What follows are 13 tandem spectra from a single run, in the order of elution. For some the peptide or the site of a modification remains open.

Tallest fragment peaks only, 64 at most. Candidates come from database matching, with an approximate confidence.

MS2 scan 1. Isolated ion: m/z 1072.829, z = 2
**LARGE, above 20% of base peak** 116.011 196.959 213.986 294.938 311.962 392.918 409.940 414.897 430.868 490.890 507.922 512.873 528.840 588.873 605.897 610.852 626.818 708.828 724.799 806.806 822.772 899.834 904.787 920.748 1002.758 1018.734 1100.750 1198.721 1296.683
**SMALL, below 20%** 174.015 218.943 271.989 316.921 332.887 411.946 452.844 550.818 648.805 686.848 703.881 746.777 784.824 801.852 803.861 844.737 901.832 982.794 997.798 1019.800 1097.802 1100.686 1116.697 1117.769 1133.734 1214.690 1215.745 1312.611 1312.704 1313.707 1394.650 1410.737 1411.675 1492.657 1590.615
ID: none found

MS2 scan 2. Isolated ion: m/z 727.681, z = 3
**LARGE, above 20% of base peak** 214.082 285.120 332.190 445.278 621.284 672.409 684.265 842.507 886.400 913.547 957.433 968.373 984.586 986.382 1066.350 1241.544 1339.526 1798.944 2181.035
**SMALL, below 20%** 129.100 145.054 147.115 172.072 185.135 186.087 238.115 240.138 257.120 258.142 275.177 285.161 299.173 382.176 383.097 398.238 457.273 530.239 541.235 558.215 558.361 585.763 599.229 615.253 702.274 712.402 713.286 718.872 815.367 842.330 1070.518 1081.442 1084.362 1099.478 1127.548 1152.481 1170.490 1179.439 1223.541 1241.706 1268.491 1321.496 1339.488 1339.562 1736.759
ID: SGS(ph)APPSM(ox)EGSLAALGNLIGQK (possible, 60%); alternatively S(ph)GSAPPSM(ox)EGSLAALGNLIGQK (unlikely, 35%)
Interpreted peaks (first sequence):
- y1, 147.115
- GN internal, 172.072
- GQ internal, 186.087
- b3-H3PO4, 214.082
- y2-NH3, 258.142
- y2, 275.177
- b4-H3PO4, 285.120
- IGQ internal, 299.173
- y3, 332.190
- b5-H3PO4, 382.176
- b4, 383.097
- LGNL internal, 398.238
- y4, 445.278
- y9^2+, 457.273
- y5, 558.361
- y6, 672.409
- y7-NH3, 712.402
- b8-H3PO4, 713.286
- b9-H3PO4, 842.330
- y8, 842.507
- y9, 913.547
- y10, 984.586
- b11-H3PO4, 986.382
- b11-H2O, 1066.350
- b11, 1084.362
- b12-H3PO4, 1099.478
- b12-H2O, 1179.439
- b14-H3PO4, 1241.544
- b13, 1268.491
- b14, 1339.526
- b18, 1736.759
- y18, 1798.944
- precursor, 2181.035

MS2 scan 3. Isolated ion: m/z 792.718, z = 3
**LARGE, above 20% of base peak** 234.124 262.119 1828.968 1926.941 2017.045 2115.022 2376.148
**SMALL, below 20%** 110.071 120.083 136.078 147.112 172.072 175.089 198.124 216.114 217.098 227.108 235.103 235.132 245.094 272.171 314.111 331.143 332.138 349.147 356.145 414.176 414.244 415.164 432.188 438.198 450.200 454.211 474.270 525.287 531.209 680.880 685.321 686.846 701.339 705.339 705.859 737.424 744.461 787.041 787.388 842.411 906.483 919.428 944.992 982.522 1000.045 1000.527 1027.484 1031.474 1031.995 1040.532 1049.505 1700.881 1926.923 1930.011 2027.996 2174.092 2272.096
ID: NFSTPEEIASGTSGRPRS(ph)FKK (likely, 65%); alternatively NFSTPEEIASGTS(ph)GRPRSFKK (unlikely, 10%); alternatively NFSTPEEIAS(ph)GTSGRPRSFKK (unlikely, 10%); alternatively NFSTPEEIASGT(ph)SGRPRSFKK (unlikely, 5%)
Interpreted peaks (first sequence):
- Imm-F, 120.083
- y1, 147.112
- a2, 234.124
- b2-NH3, 245.094
- b2, 262.119
- b3-H2O, 331.143
- b3, 349.147
- PEE internal, 356.145
- b4-H2O, 432.188
- b4, 450.200
- y13-H3PO4^2+, 680.880
- y14-H3PO4^2+, 737.424
- y6-H3PO4, 744.461
- precursor-NH3^3+, 787.041
- y15-NH3^2+, 842.411
- y19-NH3^2+, 1049.505
- y15, 1700.881
- y17-H3PO4, 1828.968
- y17, 1926.941
- y18-H3PO4, 1930.011
- y19-H3PO4, 2017.045
- y18, 2027.996
- y19, 2115.022
- precursor, 2376.148

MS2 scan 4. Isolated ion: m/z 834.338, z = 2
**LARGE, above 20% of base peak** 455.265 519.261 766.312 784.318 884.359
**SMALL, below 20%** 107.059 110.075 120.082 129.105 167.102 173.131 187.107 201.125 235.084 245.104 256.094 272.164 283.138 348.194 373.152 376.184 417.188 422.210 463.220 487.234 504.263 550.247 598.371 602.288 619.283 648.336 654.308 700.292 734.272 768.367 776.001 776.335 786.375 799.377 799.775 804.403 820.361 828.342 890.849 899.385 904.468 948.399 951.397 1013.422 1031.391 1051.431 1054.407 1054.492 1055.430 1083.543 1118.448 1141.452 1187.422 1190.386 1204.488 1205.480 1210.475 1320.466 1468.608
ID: SLFDSSM(ox)PST(ph)PM(ox)QK (probable, 85%); alternatively SLFDSSM(ox)PS(ph)TPM(ox)QK (unlikely, 10%)
PTMs: oxidation on M7, phosphorylation on T10 and oxidation on M12; Theoretical neutral mass: 1666.6620 Da
Interpreted peaks (first sequence):
- Imm-F, 120.082
- a2, 173.131
- b2, 201.125
- b3, 348.194
- PM(ox)Q internal, 373.152
- y3, 422.210
- y4-CH4SO, 455.265
- b4, 463.220
- y4, 519.261
- b5, 550.247
- y5-H3PO4, 602.288
- b6-H2O, 619.283
- y12^2+, 734.272
- b7-H2O, 766.312
- b7, 784.318
- y7-H3PO4, 786.375
- y7-CH4SO, 820.361
- y7, 884.359
- y8, 1031.391
- b10-H3PO4, 1051.431
- y10, 1205.480
- y11, 1320.466

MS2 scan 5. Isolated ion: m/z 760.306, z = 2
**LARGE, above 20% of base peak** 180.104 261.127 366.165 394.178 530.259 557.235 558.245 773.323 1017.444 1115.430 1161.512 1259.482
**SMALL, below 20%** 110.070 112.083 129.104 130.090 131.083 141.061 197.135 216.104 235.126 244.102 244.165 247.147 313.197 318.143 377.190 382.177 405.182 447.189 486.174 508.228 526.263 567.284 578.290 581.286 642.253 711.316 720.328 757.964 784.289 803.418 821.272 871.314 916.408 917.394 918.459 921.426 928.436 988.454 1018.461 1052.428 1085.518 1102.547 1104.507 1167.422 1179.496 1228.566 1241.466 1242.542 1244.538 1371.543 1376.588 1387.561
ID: LM(ox)GSPFSDEES(ph)PK (probable, 85%)
PTMs: oxidation on M2 and phosphorylation on S11; Theoretical neutral mass: 1518.5949 Da
Interpreted peaks:
- y1-H2O, 129.104
- y2, 244.165
- b2, 261.127
- b3, 318.143
- b4, 405.182
- PFSD internal, 447.189
- precursor-H3PO4^2+, 711.316
- y7-H3PO4, 773.323
- y6, 784.289
- y7, 871.314
- b9-CH4SO, 916.408
- y9-H3PO4, 1017.444
- y9, 1115.430
- y11-H3PO4, 1161.512
- y11-H2O, 1241.466
- y11, 1259.482

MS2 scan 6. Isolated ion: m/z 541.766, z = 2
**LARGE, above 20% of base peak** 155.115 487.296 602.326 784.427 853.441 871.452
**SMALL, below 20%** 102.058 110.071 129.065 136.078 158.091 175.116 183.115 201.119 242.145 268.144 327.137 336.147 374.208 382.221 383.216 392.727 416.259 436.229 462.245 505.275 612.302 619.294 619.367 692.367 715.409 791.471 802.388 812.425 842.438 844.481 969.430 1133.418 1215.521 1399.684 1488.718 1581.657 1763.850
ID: LSS(ph)IDAQLR (confident, 98%)
PTMs: phosphorylation on S3; Theoretical neutral mass: 1081.5169 Da
Interpreted peaks:
- y1-NH3, 158.091
- y1, 175.116
- b2-H2O, 183.115
- b2, 201.119
- y3, 416.259
- y8-H3PO4^2+, 436.229
- y4, 487.296
- y5, 602.326
- y6, 715.409
- y7-H3PO4, 784.427
- y8-H3PO4, 871.452
- y8, 969.430

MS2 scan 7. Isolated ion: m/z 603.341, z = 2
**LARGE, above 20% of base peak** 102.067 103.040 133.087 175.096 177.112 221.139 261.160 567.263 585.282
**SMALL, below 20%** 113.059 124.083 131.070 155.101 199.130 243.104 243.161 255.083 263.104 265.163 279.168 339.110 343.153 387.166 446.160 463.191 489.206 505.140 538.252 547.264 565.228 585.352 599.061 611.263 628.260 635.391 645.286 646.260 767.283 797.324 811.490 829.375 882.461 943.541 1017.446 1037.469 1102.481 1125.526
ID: unidentified

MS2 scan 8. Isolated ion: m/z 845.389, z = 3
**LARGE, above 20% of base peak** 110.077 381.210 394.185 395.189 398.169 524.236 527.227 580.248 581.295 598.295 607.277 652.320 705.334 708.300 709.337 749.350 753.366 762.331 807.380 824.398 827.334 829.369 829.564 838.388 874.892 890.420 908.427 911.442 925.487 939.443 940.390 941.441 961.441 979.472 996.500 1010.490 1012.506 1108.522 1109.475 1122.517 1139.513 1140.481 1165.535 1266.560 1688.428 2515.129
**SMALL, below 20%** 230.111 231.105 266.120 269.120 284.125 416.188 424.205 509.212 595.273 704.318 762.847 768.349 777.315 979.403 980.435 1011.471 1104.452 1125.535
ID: no confident match

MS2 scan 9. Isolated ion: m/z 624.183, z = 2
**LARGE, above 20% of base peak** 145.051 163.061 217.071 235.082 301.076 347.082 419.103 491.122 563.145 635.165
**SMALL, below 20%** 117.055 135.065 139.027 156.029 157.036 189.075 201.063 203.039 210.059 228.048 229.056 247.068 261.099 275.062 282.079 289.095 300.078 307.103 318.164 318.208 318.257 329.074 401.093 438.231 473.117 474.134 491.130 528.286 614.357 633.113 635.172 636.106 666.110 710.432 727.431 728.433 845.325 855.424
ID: no peptide assigned

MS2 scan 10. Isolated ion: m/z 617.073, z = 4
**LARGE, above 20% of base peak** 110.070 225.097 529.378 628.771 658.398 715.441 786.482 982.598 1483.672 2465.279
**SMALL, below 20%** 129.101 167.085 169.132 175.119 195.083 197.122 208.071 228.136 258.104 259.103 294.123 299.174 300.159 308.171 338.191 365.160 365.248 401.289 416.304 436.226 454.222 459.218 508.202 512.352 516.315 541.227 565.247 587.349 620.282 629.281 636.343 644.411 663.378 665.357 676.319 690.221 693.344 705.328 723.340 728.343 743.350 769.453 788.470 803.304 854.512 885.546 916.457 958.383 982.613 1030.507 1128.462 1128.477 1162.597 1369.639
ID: SHS(ph)ATGSLHGIQLNPVAADILRK (possible, 60%); alternatively SHSATGS(ph)LHGIQLNPVAADILRK (unlikely, 25%); alternatively SHSAT(ph)GSLHGIQLNPVAADILRK (unlikely, 10%)
Interpreted peaks (first sequence):
- Imm-H, 110.070
- y1-H2O, 129.101
- b2, 225.097
- b3-H3PO4, 294.123
- LHG internal, 308.171
- b4-H3PO4, 365.160
- y3, 416.304
- HGIQ internal, 436.226
- b10-H3PO4^2+, 459.218
- b10^2+, 508.202
- y4-NH3, 512.352
- y4, 529.378
- b12^2+, 628.771
- y5, 644.411
- b13-H2O^2+, 676.319
- b7-H2O, 690.221
- b14-H3PO4^2+, 693.344
- y6, 715.441
- b8-H3PO4, 723.340
- y7-NH3, 769.453
- y7, 786.482
- b8-H2O, 803.304
- y8, 885.546
- b9, 958.383
- y9, 982.598
- b11-H3PO4, 1030.507
- b11, 1128.477
- b13, 1369.639
- b14, 1483.672

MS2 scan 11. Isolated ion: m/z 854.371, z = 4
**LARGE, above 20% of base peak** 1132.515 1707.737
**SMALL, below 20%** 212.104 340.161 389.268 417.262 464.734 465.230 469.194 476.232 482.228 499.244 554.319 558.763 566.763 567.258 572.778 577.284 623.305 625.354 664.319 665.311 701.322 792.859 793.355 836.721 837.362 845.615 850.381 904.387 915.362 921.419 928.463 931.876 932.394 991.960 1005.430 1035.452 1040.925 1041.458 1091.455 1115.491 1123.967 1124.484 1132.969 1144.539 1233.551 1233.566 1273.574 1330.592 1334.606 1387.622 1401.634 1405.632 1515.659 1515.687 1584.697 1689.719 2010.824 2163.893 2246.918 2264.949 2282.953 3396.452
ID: RFLHASTDSEEGANS(ph)PTEATTPNQESTEEAK (probable, 95%)
PTMs: phosphorylation on S15; Theoretical neutral mass: 3413.4532 Da
Interpreted peaks:
- PN internal, 212.104
- PNQ internal, 340.161
- a3, 389.268
- b3, 417.262
- b8^2+, 464.734
- y4, 476.232
- b9-H2O^2+, 499.244
- b4, 554.319
- y10^2+, 566.763
- b10^2+, 572.778
- y5, 577.284
- b5, 625.354
- y6, 664.319
- b13^2+, 701.322
- b15-H3PO4^2+, 792.859
- y7, 793.355
- y8-NH3, 904.387
- y8, 921.419
- b8, 928.463
- b17-H2O^2+, 931.876
- b17-NH3^2+, 932.394
- b19-H3PO4^2+, 991.960
- b18^2+, 1005.430
- y9, 1035.452
- b19^2+, 1040.925
- b20^2+, 1091.455
- y10-NH3, 1115.491
- y10, 1132.515
- b21-H2O^2+, 1132.969
- b10, 1144.539
- y11, 1233.566
- b11, 1273.574
- b12, 1330.592
- y12, 1334.606
- y13-H2O, 1387.622
- b13, 1401.634
- y13, 1405.632
- b14, 1515.687
- b15-H3PO4, 1584.697
- precursor^2+, 1707.737
- b20-H2O, 2163.893
- b21-H2O, 2264.949
- b21, 2282.953

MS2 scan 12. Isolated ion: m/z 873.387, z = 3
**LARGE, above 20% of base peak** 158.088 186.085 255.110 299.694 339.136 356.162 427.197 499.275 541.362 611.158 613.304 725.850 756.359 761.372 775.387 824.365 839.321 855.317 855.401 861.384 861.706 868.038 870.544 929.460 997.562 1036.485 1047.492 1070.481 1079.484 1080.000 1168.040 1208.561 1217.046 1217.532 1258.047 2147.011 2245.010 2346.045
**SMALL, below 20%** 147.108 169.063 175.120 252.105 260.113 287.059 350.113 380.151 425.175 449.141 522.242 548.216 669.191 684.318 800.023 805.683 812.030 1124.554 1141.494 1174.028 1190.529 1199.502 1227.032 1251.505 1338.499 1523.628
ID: NASTSSDM(ox)SSLASQGT(ph)PSNSAPLRR (possible, 55%); alternatively NASTSSDM(ox)SSLAS(ph)QGTPSNSAPLRR (unlikely, 30%)
Interpreted peaks (first sequence):
- b2-NH3, 169.063
- y1, 175.120
- b2, 186.085
- b3-H2O, 255.110
- b4-H2O, 356.162
- y4, 541.362
- y13^2+, 725.850
- y14^2+, 761.372
- y18-H3PO4^2+, 929.460
- y9, 997.562
- y20-CH4SO^2+, 1047.492
- y20-H2O^2+, 1070.481
- y20^2+, 1079.484
- y22-H3PO4^2+, 1124.554
- y23^2+, 1217.046
- b16-H3PO4, 1523.628
- y21-H3PO4, 2147.011
- y21, 2245.010
- y22, 2346.045

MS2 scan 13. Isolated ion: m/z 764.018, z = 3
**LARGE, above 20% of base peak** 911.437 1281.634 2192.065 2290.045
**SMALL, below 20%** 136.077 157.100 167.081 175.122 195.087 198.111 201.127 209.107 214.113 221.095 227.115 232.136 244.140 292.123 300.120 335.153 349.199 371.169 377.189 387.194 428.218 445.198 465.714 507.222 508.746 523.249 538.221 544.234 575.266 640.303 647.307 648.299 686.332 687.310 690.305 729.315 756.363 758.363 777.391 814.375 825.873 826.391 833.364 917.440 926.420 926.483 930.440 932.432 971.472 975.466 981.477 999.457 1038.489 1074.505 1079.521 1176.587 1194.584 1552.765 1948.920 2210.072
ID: SRPSPDYGRPVS(ph)PQYGAYGR (probable, 90%)
PTMs: phosphorylation on S12; Theoretical neutral mass: 2289.0328 Da
Interpreted peaks:
- Imm-Y, 136.077
- y1, 175.122
- b2-NH3, 227.115
- b2, 244.140
- SPD internal, 300.120
- y6-NH3^2+, 335.153
- b4, 428.218
- b9^2+, 508.746
- b6, 640.303
- y6, 686.332
- b12^2+, 690.305
- y7, 814.375
- y14^2+, 825.873
- y8, 911.437
- b9-NH3, 999.457
- y10-H3PO4, 1079.521
- y11-H3PO4, 1176.587
- b11-H2O, 1194.584
- b12-H3PO4, 1281.634
- y14-H3PO4, 1552.765
- y18-H3PO4, 1948.920
- precursor, 2290.045

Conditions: The study asks how after-ripening, which reduces grain dormancy, changes phosphosignaling in barley embryos during water imbibition. Freshly harvested and after-ripened half-grains were imbibed for 0, 1, 3 and 10 h, and the phosphoproteomes of the dissected embryos were compared. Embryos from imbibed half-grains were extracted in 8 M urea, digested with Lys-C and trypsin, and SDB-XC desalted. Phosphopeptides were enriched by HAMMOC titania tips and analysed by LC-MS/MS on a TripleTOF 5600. Proteolysis was carried out with trypsin. Data were collected on TripleTOF 5600.